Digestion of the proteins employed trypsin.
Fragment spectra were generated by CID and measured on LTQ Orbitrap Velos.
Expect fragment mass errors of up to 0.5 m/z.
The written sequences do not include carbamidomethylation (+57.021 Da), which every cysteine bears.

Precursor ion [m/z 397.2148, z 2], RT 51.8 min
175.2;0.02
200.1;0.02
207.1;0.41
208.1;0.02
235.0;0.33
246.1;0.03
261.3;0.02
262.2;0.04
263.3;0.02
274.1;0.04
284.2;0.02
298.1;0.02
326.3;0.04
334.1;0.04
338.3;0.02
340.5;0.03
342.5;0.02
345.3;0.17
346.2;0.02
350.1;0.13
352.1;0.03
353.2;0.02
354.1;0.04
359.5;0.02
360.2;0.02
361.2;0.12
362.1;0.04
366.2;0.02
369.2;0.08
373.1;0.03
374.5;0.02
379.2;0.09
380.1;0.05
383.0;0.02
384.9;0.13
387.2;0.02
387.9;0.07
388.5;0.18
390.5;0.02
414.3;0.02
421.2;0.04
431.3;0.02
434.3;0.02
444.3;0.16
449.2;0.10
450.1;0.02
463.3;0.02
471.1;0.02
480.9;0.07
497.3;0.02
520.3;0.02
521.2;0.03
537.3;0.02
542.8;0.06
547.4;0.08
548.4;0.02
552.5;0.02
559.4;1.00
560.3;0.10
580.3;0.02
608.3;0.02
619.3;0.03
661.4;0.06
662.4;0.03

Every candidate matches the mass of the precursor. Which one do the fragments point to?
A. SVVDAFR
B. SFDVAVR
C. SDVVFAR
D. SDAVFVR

Chosen: B (SFDVAVR).

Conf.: very strong, 99%
Annotation: 274.1 y2 | 345.3 y3 | 444.3 y4 | 559.4 y5 | 235.0 b2 | 350.1 b3 | 449.2 b4 | 520.3 b5 | 619.3 b6 | 207.1 a2 | 388.5 p-H2O++ | 450.1 b4 M+1 | 560.3 y5 M+1